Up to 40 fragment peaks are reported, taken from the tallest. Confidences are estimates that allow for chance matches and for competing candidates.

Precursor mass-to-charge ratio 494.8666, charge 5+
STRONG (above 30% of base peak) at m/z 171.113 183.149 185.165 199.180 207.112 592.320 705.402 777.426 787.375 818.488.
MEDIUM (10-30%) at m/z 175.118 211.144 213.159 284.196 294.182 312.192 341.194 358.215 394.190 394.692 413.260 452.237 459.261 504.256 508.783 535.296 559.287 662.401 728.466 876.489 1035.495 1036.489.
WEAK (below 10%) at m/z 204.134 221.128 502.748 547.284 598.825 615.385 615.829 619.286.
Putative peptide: LPELQQGHVDLLAASLTHN[+0.9840]KER
Conf.: toss-up
Alternatives: none
Labelled peaks: 175.118 = y1, 547.284 = y4, 211.144 = b2, 452.237 = b8 2+, 559.287 = b10 2+, 615.829 = b11 2+, 183.149 = a2, 312.192 = a3

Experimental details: The sample was prepared from Cupriavidus metallidurans CH34. Experimental condition: medium: Tris-buffered mineral salt medium with sodium gluconate. The peptides come from proteins digested with trypsin. Data were collected with HCD fragmentation on Orbitrap Exploris 480.